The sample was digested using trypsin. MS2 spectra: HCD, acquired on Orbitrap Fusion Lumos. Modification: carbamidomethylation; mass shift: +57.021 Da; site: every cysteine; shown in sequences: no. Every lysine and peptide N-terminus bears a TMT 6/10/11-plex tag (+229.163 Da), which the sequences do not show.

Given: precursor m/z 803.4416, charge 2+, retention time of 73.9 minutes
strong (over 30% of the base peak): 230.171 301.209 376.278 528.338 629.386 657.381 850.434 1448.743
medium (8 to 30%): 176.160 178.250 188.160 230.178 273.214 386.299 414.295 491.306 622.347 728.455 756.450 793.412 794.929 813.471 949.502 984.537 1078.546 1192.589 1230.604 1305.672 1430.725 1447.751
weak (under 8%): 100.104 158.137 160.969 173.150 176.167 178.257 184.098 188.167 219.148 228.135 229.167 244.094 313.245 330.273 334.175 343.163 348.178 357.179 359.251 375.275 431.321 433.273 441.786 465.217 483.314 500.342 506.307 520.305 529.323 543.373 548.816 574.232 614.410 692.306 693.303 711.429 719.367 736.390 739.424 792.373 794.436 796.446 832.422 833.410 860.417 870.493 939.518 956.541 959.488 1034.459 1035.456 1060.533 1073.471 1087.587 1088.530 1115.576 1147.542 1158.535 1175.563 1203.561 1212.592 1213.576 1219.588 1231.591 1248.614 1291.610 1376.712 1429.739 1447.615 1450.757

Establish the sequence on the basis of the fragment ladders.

Precursor: m/z 803.4416; charge: 2+; neutral mass: 1604.869 Da.

y-ion series, C-terminus onward, starting at 19.018 (water plus a proton):
y1 376.278: +357.260 = K(+229.16)
y2 491.306: +115.028 = D
y3 622.347: +131.041 = M
y4 736.390: +114.043 = N
y5 793.412: +57.022 = G
y6 850.434: +57.022 = G
y7 949.502: +99.068 = V
y8 1078.546: +129.044 = E
y9 1192.589: +114.043 = N
y10 1305.672: +113.083 = L/I
Mass difference, last y ion to MH+: 300.20 = A with the terminal +229.16

From a start of one proton (1.007), the b ions read from the N-terminal end:
b1 301.209: +300.202 = A with the terminal +229.16
b2 414.295: +113.086 = L/I
b3 528.338: +114.043 = N
b4 657.381: +129.043 = E
b5 756.450: +99.069 = V
b6 813.471: +57.021 = G
b7 870.493: +57.022 = G
b8 984.537: +114.044 = N
b9 1115.576: +131.039 = M
b10 1230.604: +115.028 = D
Last b ion to whole peptide (MH+, less water): 357.26 = K(+229.16)

Matched to ALNEVGGNMDK, 1604.860 Da calc. These steps cannot tell L from I.

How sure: near certain, 99%
Interpreted peaks: 228.135 internal-LN, 230.171 whole tag, 244.094 internal-NE, 273.214 a1, 301.209 b1, 343.163 internal-NEV, 357.179 internal-LNE, 359.251 y1-NH3, 376.278 y1, 386.299 a2, 414.295 b2, 491.306 y2, 500.342 a3, 528.338 b3, 622.347 y3, 629.386 a4, 657.381 b4, 719.367 y4-NH3, 728.455 a5, 736.390 y4, 739.424 b5-NH3, 756.450 b5, 793.412 y5, 794.436 precursor-H2O++, 794.929 precursor-NH3++, 796.446 b6-NH3, 813.471 b6, 832.422 y6-H2O, 833.410 y6-NH3, 850.434 y6, 870.493 b7, 949.502 y7, 956.541 a8, 984.537 b8, 1060.533 y8-H2O, 1078.546 y8, 1087.587 a9, 1115.576 b9, 1175.563 y9-NH3, 1192.589 y9, 1212.592 b10-H2O, 1213.576 b10-NH3, 1230.604 b10, 1305.672 y10